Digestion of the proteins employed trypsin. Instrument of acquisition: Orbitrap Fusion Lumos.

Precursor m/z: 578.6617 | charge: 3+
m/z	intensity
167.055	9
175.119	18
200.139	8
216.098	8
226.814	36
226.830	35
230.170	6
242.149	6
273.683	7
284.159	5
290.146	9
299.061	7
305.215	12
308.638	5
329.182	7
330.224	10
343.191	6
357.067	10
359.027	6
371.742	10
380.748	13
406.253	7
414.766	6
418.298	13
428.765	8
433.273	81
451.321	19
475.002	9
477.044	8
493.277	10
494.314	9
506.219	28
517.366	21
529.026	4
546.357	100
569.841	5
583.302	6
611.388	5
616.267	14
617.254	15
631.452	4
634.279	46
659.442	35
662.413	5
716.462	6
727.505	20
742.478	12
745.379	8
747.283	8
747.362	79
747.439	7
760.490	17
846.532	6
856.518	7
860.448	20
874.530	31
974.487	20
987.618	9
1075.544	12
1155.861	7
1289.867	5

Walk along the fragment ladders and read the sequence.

Precursor neutral mass is 1732.963 Da (m/z 578.6617, charge state 3+).

y ladder, read from the C-terminal end, beginning with water plus a proton (19.018):
y1 175.119: +156.101 = R
y2 290.146: +115.027 = D
y4 506.219: +216.073 = a gap (could be D + T, or E + S, in either order)
y5 634.279: +128.060 = Q
y6 747.362: +113.083 = L/I
y7 860.448: +113.086 = L/I
y8 974.487: +114.039 = N
y9 1075.544: +101.057 = T
Taking the last y ion from MH+ leaves 658.43 = unidentified residues

Here is the b series, read from the N-terminus and starting from a proton (1.007):
b1 433.273: +432.266 = Q with the terminal +304.21
b2 546.357: +113.084 = L/I
b3 659.442: +113.085 = L/I
b4 760.490: +101.048 = T
b5 874.530: +114.040 = N
b6 987.618: +113.088 = L/I

The steps fix [TMTpro]-QLLTNLLQ(216.073 Da)DR, where a mass stands for residues that they leave open. L stands for leucine or isoleucine, which have the same mass.

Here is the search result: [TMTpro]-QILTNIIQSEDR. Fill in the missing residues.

- SE: calculated 216.075, observed 216.073
Calculated mass 1732.964 Da; observed 1732.963 Da.

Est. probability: 99%
Fragment annotation: y1 (175.12) | y2 (290.15) | y4 (506.22) | y5 (634.28) | y6 (747.36) | y7 (860.45) | y8 (974.49) | y9 (1075.54) | b1 (433.27) | b2 (546.36) | b3 (659.44) | b4 (760.49) | b5 (874.53) | b6 (987.62) | y5-H2O (616.27) | y5-NH3 (617.25) | y5-H2O²⁺ (308.64) | b4-H2O (742.48) | b5-H2O (856.52) | a3 (631.45) | a5 (846.53) | internal-TN (216.10) | internal-IQ (242.15) | internal-LTN (329.18) | intact tag (305.22)